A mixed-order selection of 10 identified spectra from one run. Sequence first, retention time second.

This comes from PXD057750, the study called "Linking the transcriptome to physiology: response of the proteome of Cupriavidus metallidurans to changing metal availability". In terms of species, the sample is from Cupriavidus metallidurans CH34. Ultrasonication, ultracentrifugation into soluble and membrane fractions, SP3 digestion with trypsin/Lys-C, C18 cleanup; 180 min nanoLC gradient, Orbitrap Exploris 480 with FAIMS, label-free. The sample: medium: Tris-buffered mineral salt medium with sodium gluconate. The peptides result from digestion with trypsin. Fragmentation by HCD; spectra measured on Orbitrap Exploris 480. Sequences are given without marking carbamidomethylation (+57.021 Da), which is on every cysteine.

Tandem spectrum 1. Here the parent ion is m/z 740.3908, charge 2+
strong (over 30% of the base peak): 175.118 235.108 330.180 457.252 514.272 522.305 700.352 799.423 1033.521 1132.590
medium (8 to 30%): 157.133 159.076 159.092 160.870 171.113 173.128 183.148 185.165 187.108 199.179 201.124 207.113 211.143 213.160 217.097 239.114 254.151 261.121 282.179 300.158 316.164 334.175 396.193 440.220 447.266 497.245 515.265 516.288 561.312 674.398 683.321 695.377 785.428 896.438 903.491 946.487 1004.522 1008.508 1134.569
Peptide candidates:
1. FSIVSFVWGPGQR	0.99
Ion assignments: [(159.092, "immonium W"), (173.128, "int SI-CO"), (175.118, "y1"), (185.165, "int IV-CO"), (187.108, "int VS"), (201.124, "int SI"), (207.113, "a2"), (213.160, "int IV"), (217.097, "b2-H2O"), (235.108, "b2"), (316.164, "int VSF-H2O"), (330.180, "b3-H2O"), (334.175, "int VSF"), (440.220, "y4-NH3"), (447.266, "b4"), (457.252, "y4"), (497.245, "y5-NH3"), (514.272, "y5"), (683.321, "y6-NH3"), (700.352, "y6"), (799.423, "y7"), (946.487, "y8"), (1033.521, "y9"), (1132.590, "y10")]
Eluted at 138.0 min

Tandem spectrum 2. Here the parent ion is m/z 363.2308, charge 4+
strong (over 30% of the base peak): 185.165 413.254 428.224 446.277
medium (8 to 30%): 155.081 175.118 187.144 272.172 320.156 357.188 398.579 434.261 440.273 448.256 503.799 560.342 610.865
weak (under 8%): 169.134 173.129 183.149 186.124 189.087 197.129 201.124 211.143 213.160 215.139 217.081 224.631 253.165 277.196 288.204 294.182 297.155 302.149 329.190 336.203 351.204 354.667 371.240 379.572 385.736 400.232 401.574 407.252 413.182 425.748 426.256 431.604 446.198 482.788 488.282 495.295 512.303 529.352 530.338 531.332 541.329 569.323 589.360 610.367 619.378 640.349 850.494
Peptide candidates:
1. IVTIRPLAGTRPR	0.99
Ion assignments: [(173.129, "int VT-CO"), (175.118, "y1"), (183.149, "int PL-CO"), (185.165, "a2"), (187.144, "int TI-CO"), (197.129, "int TI-H2O"), (201.124, "int VT"), (211.143, "int PL"), (213.160, "b2"), (215.139, "int TI"), (272.172, "y2"), (329.190, "y6++"), (371.240, "int TIR"), (379.572, "y10+++"), (385.736, "y7++"), (413.254, "y11+++"), (425.748, "y8-NH3++"), (434.261, "y8++"), (446.277, "y12+++"), (503.799, "y9-NH3++"), (560.342, "y10-NH3++"), (610.367, "y11-H2O++"), (610.865, "y11-NH3++"), (619.378, "y11++"), (640.349, "y6-NH3"), (850.494, "y8-NH3")]
Probably mixed in: RAEAPLPGFK, 3+, precursor 362.54. Ions: y2 294.182, y3 351.204, b3 357.188, b4 428.224, y4 448.256
Eluted at 45.2 min

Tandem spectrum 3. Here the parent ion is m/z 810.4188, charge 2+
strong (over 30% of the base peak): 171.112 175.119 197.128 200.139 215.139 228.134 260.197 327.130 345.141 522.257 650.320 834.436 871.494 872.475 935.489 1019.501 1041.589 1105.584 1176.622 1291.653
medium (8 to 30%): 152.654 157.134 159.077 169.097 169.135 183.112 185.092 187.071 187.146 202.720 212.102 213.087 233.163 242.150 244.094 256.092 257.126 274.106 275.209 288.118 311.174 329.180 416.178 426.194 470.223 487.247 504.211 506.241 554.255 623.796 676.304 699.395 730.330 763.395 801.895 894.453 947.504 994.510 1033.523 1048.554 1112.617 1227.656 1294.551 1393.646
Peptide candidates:
1. VAGTDAGITALQM[Oxidation]DIK	0.99
Ion assignments: [(171.112, "b2"), (200.139, "a3"), (228.134, "b3"), (242.150, "int AGI"), (244.094, "int DAG"), (260.197, "y2"), (288.118, "int TDA"), (311.174, "b4-H2O"), (329.180, "b4"), (345.141, "int AGTD"), (426.194, "b5-H2O"), (504.211, "int LQM[Oxidation]D"), (522.257, "y4"), (554.255, "b7-H2O"), (650.320, "y5"), (763.395, "y6"), (801.895, "parent-NH3++"), (834.436, "y7"), (935.489, "y8"), (1041.589, "y10-CH4SO"), (1048.554, "y9"), (1105.584, "y10"), (1176.622, "y11"), (1227.656, "y12-CH4SO"), (1291.653, "y12")]
Eluted at 83.8 min

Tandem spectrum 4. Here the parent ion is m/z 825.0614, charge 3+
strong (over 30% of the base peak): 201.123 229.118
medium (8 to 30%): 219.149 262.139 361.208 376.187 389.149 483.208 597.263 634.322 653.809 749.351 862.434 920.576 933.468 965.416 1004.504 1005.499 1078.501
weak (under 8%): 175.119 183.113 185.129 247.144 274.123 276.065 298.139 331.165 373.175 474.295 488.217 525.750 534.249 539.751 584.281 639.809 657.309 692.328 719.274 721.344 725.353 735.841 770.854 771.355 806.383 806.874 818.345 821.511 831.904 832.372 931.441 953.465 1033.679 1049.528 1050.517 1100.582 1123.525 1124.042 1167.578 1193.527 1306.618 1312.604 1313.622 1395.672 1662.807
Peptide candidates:
1. DIFVEAHHEDLYAAIDCLVDK	0.99
Ion assignments: [(185.129, "int AI"), (201.123, "a2"), (219.149, "int FV-CO"), (229.118, "b2"), (247.144, "int FV"), (262.139, "y2"), (274.123, "int CL"), (276.065, "int DC"), (361.208, "y3"), (376.187, "b3"), (389.149, "int IDC"), (474.295, "y4"), (488.217, "int DCLV"), (539.751, "b9++"), (584.281, "y10++"), (597.263, "b10++"), (634.322, "y5"), (653.809, "b11++"), (749.351, "y6"), (770.854, "b13++"), (771.355, "b13++ iso1"), (806.383, "b14++"), (862.434, "y7"), (931.441, "b8-H2O"), (933.468, "y8"), (1004.504, "y9"), (1005.499, "y9 iso1"), (1078.501, "b9"), (1167.578, "y10"), (1193.527, "b10"), (1306.618, "b11"), (1395.672, "y12")]
Eluted at 129.7 min

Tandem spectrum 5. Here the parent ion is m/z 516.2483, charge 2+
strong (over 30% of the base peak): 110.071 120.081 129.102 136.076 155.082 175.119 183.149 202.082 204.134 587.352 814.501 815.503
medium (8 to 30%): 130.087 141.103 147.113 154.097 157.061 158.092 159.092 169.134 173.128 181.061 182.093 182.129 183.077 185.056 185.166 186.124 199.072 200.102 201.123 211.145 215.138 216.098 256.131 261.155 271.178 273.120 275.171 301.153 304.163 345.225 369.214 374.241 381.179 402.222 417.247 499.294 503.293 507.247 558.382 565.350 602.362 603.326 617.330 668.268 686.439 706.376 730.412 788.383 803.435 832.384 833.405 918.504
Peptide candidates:
1. QANDWLER	0.99
Ion assignments: [(158.092, "y1-NH3"), (159.092, "immonium W"), (175.119, "y1"), (182.093, "b2-H2O"), (183.077, "b2-NH3"), (200.102, "b2"), (304.163, "y2"), (417.247, "y3"), (507.247, "parent-H2O++"), (603.326, "y4"), (832.384, "y6")]
Eluted at 43.7 min

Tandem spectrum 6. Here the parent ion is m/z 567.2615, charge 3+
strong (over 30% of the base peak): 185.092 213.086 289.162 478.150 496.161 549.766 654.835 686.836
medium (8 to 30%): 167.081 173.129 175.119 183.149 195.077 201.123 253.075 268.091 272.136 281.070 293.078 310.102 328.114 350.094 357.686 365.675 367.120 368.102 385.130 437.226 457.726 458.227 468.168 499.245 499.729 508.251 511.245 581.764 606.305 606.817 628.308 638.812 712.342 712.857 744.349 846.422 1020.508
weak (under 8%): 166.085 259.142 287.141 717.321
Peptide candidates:
1. DPDPLM[Oxidation]TAEGRPDNR	0.99
Ion assignments: [(175.119, "y1"), (185.092, "a2"), (195.077, "b2-H2O"), (213.086, "b2"), (272.136, "y2-NH3"), (289.162, "y2"), (310.102, "b3-H2O"), (328.114, "b3"), (357.686, "y6++"), (457.726, "y8++"), (458.227, "y12+++"), (499.245, "y9-H2O++"), (508.251, "y9++"), (549.766, "y10-CH4SO++"), (581.764, "y10++"), (654.835, "y12-CH4SO++"), (686.836, "y12++"), (744.349, "y13++")]
Eluted at 39.4 min

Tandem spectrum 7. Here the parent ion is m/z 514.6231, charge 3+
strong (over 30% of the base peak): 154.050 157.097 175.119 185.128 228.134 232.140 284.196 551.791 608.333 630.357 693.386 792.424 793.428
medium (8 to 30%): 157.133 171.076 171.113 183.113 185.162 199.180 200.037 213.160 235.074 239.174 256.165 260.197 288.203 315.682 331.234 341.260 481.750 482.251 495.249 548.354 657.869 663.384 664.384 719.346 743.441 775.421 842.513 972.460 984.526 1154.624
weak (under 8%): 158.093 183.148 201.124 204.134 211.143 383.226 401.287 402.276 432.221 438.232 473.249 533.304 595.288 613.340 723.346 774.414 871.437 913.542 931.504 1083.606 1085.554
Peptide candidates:
1. GVAVLINRPFQDGR	0.99
Ion assignments: [(157.097, "b2"), (158.093, "y1-NH3"), (175.119, "y1"), (228.134, "b3"), (232.140, "y2"), (495.249, "y8++"), (551.791, "y9++"), (608.333, "y10++"), (657.869, "y11++"), (693.386, "y12++"), (719.346, "y6"), (972.460, "y8-NH3"), (1085.554, "y9-NH3")]
Probably mixed in: LAVLPASSLR, 2+, precursor 513.82. Ions: b2 185.128, b3 284.196, y2 288.203, y5 533.304, y6 630.357, y7 743.441, y8 842.513, y9 913.542
Eluted at 72.5 min

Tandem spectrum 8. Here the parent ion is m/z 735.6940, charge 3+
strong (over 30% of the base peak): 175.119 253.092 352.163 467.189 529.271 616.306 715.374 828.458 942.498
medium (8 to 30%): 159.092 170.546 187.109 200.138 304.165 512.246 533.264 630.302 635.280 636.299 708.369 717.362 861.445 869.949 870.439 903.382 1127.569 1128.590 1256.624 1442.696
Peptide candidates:
1. DVHDPAKWEGQNLVSPQER	0.99
Ion assignments: [(159.092, "immonium W"), (175.119, "y1"), (187.109, "a2"), (200.138, "int AK"), (253.092, "int HD"), (304.165, "y2"), (352.163, "b3"), (467.189, "b4"), (512.246, "y4-NH3"), (529.271, "y4"), (616.306, "y5"), (635.280, "b6"), (715.374, "y6"), (828.458, "y7"), (869.949, "y15++"), (942.498, "y8"), (1256.624, "y11"), (1442.696, "y12")]
Eluted at 59.2 min

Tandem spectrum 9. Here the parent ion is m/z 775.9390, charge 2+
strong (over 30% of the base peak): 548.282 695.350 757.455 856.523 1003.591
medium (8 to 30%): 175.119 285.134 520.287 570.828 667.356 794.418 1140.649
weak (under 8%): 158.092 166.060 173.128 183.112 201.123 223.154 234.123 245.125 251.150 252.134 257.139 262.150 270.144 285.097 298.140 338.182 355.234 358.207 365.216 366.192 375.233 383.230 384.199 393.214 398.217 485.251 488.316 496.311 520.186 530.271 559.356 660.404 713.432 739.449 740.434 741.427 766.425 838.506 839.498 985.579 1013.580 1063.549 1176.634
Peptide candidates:
1. [Gln->pyro-Glu]-QVSLHFVPTAILSR	0.99
Ion assignments: [(158.092, "y1-NH3"), (173.128, "int SL-CO"), (175.119, "y1"), (183.112, "a2"), (201.123, "int SL"), (223.154, "int LH-CO"), (245.125, "y2-NH3"), (251.150, "int LH"), (257.139, "int HF-CO"), (262.150, "y2"), (270.144, "a3"), (285.134, "int HF"), (298.140, "b3"), (338.182, "int SLH"), (358.207, "y3-NH3"), (375.233, "y3"), (383.230, "int PTAI"), (384.199, "int HFV"), (393.214, "b4-H2O"), (398.217, "int LHF"), (485.251, "int SLHF"), (488.316, "y4"), (496.311, "int PTAIL"), (520.287, "a5"), (530.271, "b5-H2O"), (548.282, "b5"), (559.356, "y5"), (570.828, "y10++"), (660.404, "y6"), (667.356, "a6"), (695.350, "b6"), (739.449, "y7-H2O"), (740.434, "y7-NH3"), (757.455, "y7"), (766.425, "a7"), (794.418, "b7"), (838.506, "y8-H2O"), (839.498, "y8-NH3"), (856.523, "y8"), (985.579, "y9-H2O"), (1003.591, "y9"), (1063.549, "b10"), (1140.649, "y10"), (1176.634, "b11")]
Eluted at 131.7 min

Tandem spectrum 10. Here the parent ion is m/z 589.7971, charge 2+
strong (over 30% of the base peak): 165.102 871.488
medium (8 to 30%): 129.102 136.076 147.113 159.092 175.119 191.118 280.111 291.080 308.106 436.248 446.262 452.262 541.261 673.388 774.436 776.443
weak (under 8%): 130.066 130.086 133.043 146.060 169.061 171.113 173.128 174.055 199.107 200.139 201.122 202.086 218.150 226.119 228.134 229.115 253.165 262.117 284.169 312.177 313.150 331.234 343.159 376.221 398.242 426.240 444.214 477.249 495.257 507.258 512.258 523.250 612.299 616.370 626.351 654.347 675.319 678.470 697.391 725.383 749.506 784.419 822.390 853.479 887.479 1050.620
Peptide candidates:
1. FCPTGGIDLAK	0.99
Ion assignments: [(129.102, "y1-H2O"), (130.086, "y1-NH3"), (133.043, "immonium C(cam)"), (147.113, "y1"), (200.139, "y2-H2O"), (201.122, "y2-NH3"), (218.150, "y2"), (228.134, "int GGI"), (280.111, "a2"), (308.106, "b2"), (313.150, "int PTGG"), (331.234, "y3"), (343.159, "int GGID"), (436.248, "y9++"), (446.262, "y4"), (507.258, "y10-H2O++"), (541.261, "int PTGGID"), (616.370, "y6"), (673.388, "y7"), (774.436, "y8"), (853.479, "y9-H2O"), (871.488, "y9")]
Eluted at 69.0 min